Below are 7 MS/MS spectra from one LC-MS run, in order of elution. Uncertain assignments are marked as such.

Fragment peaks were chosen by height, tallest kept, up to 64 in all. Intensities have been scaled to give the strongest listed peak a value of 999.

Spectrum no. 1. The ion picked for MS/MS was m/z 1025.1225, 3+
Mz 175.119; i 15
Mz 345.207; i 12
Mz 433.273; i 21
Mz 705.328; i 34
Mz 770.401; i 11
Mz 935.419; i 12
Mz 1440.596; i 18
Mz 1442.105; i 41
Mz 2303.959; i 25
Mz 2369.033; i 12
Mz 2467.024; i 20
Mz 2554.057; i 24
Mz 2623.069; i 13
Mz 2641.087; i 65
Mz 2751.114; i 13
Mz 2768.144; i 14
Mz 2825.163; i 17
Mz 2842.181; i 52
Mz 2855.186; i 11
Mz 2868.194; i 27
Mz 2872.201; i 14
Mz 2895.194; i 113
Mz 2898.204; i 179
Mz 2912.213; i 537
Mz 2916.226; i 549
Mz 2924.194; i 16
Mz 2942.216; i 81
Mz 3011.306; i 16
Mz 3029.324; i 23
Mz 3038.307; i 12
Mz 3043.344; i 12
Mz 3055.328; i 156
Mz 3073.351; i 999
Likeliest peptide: (tmtpro)-QSSYGQQSYNNQGQQNTESSGGQGGR with a sodium ion in place of a proton (+21.982 Da); the site is not settled
Posterior probability: 0.40
Other candidates: none close
Peaks accounted for: y1 (175.12), b1 (433.27), y8 (705.33), b4 (770.40), y22 (2303.96), b18 (2369.03), y23 (2467.02), y24 (2554.06), y25-18 (2623.07), y25 (2641.09), prec (3073.35)

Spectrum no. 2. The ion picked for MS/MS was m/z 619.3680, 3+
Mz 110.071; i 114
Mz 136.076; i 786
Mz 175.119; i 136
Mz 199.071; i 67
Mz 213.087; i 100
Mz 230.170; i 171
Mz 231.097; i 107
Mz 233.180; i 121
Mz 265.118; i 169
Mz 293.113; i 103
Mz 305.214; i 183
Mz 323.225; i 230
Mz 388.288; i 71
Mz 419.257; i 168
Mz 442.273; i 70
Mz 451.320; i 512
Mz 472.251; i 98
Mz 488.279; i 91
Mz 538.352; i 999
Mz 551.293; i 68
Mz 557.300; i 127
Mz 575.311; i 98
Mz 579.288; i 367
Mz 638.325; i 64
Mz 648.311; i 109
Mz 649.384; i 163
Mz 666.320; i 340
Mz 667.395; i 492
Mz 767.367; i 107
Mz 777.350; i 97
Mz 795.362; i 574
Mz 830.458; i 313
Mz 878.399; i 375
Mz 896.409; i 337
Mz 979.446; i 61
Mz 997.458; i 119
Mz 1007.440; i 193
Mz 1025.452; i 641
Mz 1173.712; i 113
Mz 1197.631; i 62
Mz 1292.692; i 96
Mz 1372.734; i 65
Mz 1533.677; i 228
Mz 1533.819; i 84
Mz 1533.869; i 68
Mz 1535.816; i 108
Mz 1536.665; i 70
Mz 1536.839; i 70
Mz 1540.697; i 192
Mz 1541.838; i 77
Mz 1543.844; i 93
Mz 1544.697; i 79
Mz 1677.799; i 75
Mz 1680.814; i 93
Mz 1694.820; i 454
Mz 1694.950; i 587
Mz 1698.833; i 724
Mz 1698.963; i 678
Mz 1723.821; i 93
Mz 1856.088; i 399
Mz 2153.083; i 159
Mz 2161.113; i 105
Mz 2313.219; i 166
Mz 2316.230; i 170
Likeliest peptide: no reliable match

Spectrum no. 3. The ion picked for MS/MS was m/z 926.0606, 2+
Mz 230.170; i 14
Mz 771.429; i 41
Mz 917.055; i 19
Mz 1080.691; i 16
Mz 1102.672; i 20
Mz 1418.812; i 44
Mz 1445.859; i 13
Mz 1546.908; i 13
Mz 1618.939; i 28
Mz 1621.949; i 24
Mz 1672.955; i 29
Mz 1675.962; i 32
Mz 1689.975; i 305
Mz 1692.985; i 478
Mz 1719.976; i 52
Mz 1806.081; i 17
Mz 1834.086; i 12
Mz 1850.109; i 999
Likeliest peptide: (tmtpro)-TLK(tmtpro)EPNSK(tmtpro) with a sodium ion in place of a proton (+21.982 Da) (unlocalised)
Posterior probability: 0.40
Other candidates: none close
Peaks accounted for: prec-18^2 (917.06), b4 (1102.67), y7 (1445.86)

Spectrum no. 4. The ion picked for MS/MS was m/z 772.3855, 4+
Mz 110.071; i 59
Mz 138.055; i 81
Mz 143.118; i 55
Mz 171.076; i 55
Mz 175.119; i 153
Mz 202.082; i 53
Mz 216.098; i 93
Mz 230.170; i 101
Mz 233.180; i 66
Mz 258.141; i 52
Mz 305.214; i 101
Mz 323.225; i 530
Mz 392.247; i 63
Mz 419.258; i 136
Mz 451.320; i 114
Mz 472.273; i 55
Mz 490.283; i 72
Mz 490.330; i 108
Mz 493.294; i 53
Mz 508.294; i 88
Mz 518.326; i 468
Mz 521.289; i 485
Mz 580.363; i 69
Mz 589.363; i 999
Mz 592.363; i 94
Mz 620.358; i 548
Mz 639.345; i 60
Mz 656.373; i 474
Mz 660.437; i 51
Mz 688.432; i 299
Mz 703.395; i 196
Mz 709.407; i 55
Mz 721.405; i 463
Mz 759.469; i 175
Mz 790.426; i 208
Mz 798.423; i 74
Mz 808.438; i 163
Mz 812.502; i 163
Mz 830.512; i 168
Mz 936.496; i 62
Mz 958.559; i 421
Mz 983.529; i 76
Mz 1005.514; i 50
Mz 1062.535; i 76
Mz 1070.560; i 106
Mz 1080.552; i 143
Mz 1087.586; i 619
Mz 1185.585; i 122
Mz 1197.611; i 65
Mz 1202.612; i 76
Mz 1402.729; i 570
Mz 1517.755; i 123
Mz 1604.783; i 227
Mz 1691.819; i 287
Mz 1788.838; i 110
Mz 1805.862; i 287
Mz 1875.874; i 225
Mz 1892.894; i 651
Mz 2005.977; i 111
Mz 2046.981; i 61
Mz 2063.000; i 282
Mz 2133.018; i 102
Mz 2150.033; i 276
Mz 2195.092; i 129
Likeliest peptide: (tmtpro)-SEVTSQSGLSNSSDSLDSSTRPPSVTR as its M+1 isotope
Posterior probability: 0.99
Other candidates: none close
Chemical formula: C118[13C]7H210N36[15N]2O52
Bond coverage: 18 of 26
Species: Rattus norvegicus
Peaks accounted for: y1 (175.12), internal SN (202.08), internal SQ (216.10), cleaved tag (305.21), b1 (392.25), a2 (493.29), b2 (521.29), a3 (592.36), b3 (620.36), y6-17 (639.35), y6 (656.37), b4-18 (703.40), b4 (721.41), b5-18 (790.43), b5 (808.44), b6 (936.50), y9-17 (983.53), b7-18 (1005.51), b8-18 (1062.54), y10-17 (1070.56), b8 (1080.55), y10 (1087.59), y11-17 (1185.59), y11 (1202.61), y13 (1402.73), y14 (1517.76), y15 (1604.78), y16 (1691.82), y17-17 (1788.84), y17 (1805.86), y18-17 (1875.87), y18 (1892.89), y19 (2005.98), y20 (2063.00), y21-17 (2133.02), y21 (2150.03)

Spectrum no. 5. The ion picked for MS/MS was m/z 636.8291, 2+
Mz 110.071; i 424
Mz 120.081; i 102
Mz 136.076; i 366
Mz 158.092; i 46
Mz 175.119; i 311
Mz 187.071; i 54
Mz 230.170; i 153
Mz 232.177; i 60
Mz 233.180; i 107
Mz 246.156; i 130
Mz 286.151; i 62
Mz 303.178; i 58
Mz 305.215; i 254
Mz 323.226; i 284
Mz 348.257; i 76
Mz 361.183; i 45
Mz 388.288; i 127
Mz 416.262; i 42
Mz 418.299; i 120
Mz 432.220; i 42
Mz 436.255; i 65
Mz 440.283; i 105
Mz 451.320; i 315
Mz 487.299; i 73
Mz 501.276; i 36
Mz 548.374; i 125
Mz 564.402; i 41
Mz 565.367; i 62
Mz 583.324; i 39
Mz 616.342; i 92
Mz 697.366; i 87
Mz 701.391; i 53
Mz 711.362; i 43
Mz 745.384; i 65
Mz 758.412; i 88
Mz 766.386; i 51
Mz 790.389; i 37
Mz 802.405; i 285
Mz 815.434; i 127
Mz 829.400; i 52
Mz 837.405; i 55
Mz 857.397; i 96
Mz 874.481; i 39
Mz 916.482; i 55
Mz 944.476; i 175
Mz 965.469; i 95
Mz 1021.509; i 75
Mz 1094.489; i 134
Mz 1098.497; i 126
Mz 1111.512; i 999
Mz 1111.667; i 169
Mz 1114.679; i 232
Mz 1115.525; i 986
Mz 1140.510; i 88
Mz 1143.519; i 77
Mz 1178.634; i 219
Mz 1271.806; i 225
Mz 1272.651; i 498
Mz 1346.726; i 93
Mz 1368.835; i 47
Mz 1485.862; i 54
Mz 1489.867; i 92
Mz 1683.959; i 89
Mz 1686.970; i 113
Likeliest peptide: (tmtpro)-MFNC(cam)IQR
Posterior probability: 0.80
Other candidates: none close
Peaks accounted for: imm. F (120.08), y1-17 (158.09), y1 (175.12), y2-17 (286.15), y2 (303.18), cleaved tag (305.22), y3 (416.26), b1 (436.26), b2 (583.32), b3 (697.37), a4 (829.40), y6 (837.41), b4 (857.40), prec (1272.65)

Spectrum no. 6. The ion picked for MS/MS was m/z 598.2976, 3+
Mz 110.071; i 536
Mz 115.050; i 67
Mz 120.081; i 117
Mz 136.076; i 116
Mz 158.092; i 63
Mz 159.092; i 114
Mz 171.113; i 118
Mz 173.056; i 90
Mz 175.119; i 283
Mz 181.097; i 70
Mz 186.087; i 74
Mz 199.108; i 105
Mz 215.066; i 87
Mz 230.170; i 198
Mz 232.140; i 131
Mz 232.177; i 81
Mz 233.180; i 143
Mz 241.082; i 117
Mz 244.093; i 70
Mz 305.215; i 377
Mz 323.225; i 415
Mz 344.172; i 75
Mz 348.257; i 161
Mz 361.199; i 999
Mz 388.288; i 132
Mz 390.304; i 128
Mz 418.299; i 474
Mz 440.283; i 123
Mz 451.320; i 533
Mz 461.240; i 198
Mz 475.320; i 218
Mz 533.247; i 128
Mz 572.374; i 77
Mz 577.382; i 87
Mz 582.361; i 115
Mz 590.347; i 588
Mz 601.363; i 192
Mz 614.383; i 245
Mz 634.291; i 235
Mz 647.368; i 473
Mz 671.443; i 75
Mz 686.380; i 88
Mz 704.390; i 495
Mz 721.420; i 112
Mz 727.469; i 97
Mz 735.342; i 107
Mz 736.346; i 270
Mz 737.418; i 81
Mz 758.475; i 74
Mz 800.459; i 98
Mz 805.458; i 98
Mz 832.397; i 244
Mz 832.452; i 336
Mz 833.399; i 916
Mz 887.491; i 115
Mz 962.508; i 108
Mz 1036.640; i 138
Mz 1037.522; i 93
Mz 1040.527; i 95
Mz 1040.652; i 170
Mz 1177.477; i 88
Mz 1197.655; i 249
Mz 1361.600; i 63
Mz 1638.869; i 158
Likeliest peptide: (tmtpro)-IGDGGQEPTTGN(deam)WR
Posterior probability: 0.99
Other candidates: none close
Chemical formula: C70[13C]7H118N20[15N]2O27
Bond coverage: 12 of 13
Species: Rattus norvegicus
Peaks accounted for: y1-17 (158.09), imm. W (159.09), y1 (175.12), cleaved tag (305.22), y2-17 (344.17), y2 (361.20), a1 (390.30), b1 (418.30), b2 (475.32), y4 (533.25), b3 (590.35), y5 (634.29), b4 (647.37), b5-18 (686.38), b5 (704.39), y6 (735.34), y7 (832.40), b6 (832.45), b8-18 (1040.53)

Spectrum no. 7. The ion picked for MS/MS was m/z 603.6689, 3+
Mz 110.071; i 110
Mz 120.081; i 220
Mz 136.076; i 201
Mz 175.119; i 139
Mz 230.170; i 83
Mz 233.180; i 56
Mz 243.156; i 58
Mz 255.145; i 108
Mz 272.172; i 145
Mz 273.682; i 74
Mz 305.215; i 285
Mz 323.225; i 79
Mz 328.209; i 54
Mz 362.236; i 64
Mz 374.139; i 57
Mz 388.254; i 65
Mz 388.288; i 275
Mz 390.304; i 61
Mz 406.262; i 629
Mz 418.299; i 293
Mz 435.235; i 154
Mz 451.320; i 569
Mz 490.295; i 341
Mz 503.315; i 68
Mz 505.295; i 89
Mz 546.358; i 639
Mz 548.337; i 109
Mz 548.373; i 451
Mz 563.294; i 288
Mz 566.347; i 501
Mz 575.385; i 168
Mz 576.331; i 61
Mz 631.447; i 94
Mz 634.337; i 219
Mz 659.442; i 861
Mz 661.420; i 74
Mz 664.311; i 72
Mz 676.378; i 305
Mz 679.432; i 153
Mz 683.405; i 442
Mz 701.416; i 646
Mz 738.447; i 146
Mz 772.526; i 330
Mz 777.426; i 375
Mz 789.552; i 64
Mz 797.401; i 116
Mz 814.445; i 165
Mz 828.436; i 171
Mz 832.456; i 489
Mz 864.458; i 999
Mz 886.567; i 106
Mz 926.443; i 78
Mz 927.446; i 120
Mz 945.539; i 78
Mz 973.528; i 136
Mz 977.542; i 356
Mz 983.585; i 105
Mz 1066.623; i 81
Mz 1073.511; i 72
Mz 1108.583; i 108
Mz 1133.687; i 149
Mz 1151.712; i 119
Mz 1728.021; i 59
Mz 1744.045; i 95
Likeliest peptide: (tmtpro)-TPPTMLSTLQYPR
Posterior probability: 0.99
Other candidates: none close
Chemical formula: C75[13C]7H134N18[15N]2O23S
Bond coverage: 11 of 12
Species: Rattus norvegicus
Peaks accounted for: imm. Y (136.08), y1 (175.12), y2-17 (255.15), y2 (272.17), cleaved tag (305.22), b1 (406.26), y3 (435.24), b2 (503.32), y4 (563.29), y5 (676.38), b4-18 (683.41), b4 (701.42), y6 (777.43), b5-18 (814.45), b5 (832.46), y7 (864.46), b6 (945.54), y8 (977.54), y9 (1108.58)

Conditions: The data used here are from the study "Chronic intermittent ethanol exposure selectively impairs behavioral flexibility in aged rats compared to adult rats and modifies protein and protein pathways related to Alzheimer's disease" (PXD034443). The sample was prepared from Rattus norvegicus. The sample: material: hippocampus; time: aged (70 weeks old at start); tmt mix: ethanol gavage and water gavage rats; fraction: 13. The proteins were cleaved with trypsin. Acquisition instrument: Q Exactive HF.